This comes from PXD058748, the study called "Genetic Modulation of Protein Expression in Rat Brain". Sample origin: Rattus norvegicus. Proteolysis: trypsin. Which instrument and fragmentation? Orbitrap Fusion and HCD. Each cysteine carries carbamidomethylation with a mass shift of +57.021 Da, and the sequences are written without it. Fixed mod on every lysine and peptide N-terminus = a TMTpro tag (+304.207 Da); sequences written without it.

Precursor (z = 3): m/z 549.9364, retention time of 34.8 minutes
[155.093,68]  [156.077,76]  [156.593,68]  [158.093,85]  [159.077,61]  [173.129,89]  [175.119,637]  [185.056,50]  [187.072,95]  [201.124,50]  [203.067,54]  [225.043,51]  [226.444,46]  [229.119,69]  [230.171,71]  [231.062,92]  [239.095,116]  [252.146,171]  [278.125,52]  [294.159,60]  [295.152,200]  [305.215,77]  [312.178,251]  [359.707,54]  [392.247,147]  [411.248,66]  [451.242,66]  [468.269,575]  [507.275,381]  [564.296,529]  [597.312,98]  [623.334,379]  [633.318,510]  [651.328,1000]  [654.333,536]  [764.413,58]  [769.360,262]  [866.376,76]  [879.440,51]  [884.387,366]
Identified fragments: 175.119 = y1 +R; 312.178 = y2 +H; 156.593 = y2++; 411.248 = y3 +V; 468.269 = y4 +G; 597.312 = y5 +E; 654.333 = y6 +G; 769.360 = y7 +D; 884.387 = y8 +D; 392.247 = b1 +S; 507.275 = b2 +D; 564.296 = b3 +G; 651.328 = b4 +S; 764.413 = b5 +L; 879.440 = b6 +D; 158.093 = y1-NH3; 295.152 = y2-NH3; 451.242 = y4-NH3; 866.376 = y8-H2O; 633.318 = b4-H2O; 623.334 = a4; 159.077 = internal-GE-CO; 173.129 = internal-SL-CO; 187.072 = internal-GE; 201.124 = internal-SL; 203.067 = internal-DD-CO; 229.119 = internal-LD; 231.062 = internal-DD; 294.159 = internal-GVH; 305.215 = intact tag
Best candidate: SDGSLDDGEGVHR (very high, 99%)
Monoisotopic mass: 1646.7821 Da; Matched intensity: 90%; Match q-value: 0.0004; Residues the ladder does not order: none